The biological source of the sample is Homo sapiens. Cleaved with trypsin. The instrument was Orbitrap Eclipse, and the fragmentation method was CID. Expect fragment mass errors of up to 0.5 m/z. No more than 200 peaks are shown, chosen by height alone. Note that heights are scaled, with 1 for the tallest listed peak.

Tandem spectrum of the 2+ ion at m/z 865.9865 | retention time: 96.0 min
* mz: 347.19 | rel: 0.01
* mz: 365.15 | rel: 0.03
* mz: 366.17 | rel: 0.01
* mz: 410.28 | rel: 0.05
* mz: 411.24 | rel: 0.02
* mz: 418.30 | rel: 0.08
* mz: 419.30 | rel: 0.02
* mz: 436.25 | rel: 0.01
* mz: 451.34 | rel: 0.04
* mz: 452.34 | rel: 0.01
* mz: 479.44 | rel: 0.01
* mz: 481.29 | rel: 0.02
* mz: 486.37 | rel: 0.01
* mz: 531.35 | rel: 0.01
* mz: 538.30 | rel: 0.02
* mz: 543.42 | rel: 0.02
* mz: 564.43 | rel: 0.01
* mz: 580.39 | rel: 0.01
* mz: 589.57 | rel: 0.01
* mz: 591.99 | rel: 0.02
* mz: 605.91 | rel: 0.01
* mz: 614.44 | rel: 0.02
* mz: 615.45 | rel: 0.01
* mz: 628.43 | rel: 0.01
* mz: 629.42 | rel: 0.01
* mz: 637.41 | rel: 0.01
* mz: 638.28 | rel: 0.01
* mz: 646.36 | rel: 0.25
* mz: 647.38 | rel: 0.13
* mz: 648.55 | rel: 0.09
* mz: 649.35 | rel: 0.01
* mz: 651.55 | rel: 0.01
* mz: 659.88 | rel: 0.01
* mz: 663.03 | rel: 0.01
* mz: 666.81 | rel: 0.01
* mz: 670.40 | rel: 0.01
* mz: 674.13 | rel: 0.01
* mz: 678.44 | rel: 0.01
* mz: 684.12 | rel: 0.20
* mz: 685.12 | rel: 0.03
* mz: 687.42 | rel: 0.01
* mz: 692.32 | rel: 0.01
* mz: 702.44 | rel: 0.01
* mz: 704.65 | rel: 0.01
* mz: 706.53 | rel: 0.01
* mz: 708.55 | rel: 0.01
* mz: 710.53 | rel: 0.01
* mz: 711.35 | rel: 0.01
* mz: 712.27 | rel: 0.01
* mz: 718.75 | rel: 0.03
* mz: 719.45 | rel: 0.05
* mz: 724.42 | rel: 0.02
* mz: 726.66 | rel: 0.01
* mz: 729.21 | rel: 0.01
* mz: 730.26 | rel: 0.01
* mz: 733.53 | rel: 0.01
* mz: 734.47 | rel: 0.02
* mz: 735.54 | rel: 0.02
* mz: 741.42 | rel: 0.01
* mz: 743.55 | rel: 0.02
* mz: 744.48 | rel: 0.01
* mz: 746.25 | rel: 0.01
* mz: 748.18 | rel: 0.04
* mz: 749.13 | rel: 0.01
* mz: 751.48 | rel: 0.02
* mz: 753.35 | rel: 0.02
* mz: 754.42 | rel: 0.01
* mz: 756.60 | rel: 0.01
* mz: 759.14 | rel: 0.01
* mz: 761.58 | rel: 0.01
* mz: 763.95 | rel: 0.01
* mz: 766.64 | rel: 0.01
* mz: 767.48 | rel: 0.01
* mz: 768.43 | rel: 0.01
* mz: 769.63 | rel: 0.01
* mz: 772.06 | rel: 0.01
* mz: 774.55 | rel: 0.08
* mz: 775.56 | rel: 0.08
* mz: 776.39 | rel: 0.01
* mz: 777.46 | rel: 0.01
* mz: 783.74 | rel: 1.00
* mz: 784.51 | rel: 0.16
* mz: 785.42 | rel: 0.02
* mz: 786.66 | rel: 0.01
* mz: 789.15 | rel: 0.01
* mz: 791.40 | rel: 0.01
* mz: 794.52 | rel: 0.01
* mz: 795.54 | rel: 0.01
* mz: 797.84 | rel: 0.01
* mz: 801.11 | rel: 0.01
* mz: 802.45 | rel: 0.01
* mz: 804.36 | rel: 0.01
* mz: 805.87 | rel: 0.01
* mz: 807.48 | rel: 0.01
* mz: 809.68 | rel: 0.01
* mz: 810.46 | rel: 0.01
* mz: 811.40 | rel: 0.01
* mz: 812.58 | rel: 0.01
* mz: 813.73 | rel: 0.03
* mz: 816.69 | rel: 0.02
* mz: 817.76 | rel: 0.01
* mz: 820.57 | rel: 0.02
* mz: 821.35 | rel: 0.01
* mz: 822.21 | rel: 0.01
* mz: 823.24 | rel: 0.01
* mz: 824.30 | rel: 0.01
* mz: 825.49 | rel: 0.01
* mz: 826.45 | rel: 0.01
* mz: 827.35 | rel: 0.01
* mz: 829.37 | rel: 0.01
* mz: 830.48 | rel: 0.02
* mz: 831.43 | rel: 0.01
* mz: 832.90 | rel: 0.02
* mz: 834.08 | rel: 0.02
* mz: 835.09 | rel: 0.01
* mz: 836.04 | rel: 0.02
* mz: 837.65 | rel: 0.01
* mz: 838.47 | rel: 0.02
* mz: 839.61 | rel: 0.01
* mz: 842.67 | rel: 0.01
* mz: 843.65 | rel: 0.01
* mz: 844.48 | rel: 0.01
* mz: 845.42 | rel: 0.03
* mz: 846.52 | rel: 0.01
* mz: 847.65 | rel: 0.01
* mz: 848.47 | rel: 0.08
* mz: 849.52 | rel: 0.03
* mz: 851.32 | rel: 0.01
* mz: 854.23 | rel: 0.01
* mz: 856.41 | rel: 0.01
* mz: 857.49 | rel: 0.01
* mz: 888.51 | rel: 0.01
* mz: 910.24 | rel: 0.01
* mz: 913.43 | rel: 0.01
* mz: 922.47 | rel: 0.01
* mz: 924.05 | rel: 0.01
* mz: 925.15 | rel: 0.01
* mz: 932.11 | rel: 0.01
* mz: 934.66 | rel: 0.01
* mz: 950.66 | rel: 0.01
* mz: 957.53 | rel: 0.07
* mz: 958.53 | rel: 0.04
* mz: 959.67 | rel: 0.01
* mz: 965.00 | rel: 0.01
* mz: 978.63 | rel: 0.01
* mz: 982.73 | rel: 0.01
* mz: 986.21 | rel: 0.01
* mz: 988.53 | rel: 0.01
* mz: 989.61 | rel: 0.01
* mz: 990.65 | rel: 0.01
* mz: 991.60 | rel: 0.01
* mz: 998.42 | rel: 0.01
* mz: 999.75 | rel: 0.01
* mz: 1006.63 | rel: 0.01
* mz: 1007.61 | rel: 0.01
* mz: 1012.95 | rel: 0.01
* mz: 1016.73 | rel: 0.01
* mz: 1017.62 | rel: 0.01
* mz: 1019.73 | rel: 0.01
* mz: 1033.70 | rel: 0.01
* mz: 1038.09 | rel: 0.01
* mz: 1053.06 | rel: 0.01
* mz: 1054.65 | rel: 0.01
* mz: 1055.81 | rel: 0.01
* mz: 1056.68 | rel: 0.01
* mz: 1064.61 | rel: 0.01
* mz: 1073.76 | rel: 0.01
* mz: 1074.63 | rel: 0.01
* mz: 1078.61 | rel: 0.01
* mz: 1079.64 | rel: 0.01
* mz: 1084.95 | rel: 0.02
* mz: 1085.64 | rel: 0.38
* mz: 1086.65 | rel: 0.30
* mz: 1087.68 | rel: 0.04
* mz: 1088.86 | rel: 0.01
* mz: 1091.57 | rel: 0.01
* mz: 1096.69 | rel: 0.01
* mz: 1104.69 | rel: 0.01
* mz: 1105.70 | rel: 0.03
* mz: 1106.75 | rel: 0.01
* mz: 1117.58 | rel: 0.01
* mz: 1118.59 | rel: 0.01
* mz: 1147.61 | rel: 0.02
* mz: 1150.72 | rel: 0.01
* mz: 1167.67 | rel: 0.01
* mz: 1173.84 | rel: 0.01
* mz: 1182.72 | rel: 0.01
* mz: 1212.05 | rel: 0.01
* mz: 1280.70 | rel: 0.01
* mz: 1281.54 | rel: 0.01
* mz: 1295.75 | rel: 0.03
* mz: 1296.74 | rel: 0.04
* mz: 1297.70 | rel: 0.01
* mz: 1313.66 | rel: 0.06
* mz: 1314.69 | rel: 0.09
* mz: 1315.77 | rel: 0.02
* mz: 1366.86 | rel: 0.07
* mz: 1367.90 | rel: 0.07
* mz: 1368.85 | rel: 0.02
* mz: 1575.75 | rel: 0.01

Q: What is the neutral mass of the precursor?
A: 1729.958 Da, found by subtracting 1.00728 from the m/z and multiplying the difference by 2.

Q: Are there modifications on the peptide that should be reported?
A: Yes. Modification(s): a TMTpro tag on the N-terminus.

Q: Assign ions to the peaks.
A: 365.15 (y3); 366.17 (y3 isotope); 418.30 (b1); 419.30 (b1 isotope); 646.36 (y6); 647.38 (y6 isotope); 743.55 (b4); 744.48 (b4 isotope); 774.55 (y7); 957.53 (b6); 958.53 (b6 isotope); 1085.64 (b7); 1086.65 (b7 isotope); 1296.74 (y12-NH3); 1297.70 (y12-NH3 isotope); 1313.66 (y12); 1366.86 (b10); 1367.90 (b10 isotope)

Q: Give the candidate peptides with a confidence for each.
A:
* (tmtpro)-LPVEDVQPLAQAF: secure